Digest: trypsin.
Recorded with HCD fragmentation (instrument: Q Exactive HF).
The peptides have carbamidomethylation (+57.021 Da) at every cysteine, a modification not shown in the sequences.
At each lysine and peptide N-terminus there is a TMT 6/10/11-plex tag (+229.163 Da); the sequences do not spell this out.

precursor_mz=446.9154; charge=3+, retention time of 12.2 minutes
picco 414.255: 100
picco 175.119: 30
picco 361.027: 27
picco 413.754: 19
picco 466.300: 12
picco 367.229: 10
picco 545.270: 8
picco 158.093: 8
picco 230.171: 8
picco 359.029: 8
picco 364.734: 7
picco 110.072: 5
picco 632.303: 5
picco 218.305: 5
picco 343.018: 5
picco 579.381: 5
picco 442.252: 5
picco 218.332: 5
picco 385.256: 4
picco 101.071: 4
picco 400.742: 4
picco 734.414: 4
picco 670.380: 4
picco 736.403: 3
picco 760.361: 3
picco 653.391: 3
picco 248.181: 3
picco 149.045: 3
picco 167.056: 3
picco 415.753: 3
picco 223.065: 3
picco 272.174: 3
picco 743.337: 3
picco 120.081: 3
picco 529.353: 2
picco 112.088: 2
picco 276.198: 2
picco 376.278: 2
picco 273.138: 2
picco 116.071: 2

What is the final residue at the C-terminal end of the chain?
R, that is, arginine.

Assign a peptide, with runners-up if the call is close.
1. HVIQSPSADR (confidence 99%)

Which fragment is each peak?
175.119 [y1]; 545.270 [y5]; 273.138 [y5++]; 632.303 [y6]; 760.361 [y7]; 367.229 [b1]; 466.300 [b2]; 579.381 [b3]; 158.093 [y1-NH3]; 743.337 [y7-NH3]; 101.071 [Imm-Q]; 110.072 [Imm-H]; 112.088 [Imm-R-NH3]; 230.171 [tag ion]

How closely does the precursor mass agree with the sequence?
m/z calculated: 446.9158. Resulting error: -0.8 ppm.

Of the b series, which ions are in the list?
b1, b2 and b3.

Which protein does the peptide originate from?
S-phase cyclin A-associated protein in the ER (Scaper, A0ABK0M1U7), residues 176 to 185.